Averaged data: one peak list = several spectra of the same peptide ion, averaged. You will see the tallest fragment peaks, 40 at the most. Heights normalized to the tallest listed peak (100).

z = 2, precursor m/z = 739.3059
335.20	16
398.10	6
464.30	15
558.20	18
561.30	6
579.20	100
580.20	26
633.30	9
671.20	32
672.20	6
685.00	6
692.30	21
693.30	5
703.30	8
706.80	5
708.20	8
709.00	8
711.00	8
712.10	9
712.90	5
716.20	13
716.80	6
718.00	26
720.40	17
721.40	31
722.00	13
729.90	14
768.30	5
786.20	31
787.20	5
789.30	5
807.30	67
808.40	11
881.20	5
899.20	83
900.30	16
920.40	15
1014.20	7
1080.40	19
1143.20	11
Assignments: 335.20 (y2), 464.30 (y3), 579.20 (y4), 692.30 (y5), 807.30 (y6), 920.40 (y7), 1080.40 (y8), 633.30 (y10++), 398.10 (b4), 558.20 (b5), 671.20 (b6), 786.20 (b7), 899.20 (b8), 561.30 (y4-H2O), 789.30 (y6-H2O), 768.30 (b7-H2O), 580.20 (y4 13C), 672.20 (b6 13C), 693.30 (y5 13C), 787.20 (b7 13C), 808.40 (y6 13C), 900.30 (b8 13C)
Proposed peptide: Q[-17.0265]TGQC[+57.0215]LDIDEC[+57.0215]R [firm]
Mods: cyclisation to pyroglutamate on Q1, carbamidomethylation on C5 and carbamidomethylation on C11
Calculated mass: 1476.5973 Da
Bonds covered: 8 of 11
Residues the ladder does not order: Q1-T2, G3-Q4, C11-R12

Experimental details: Derived from Rattus norvegicus. Note that fragmentation was by CID. Fragments were measured at unit resolution, so match them within 0.5 m/z.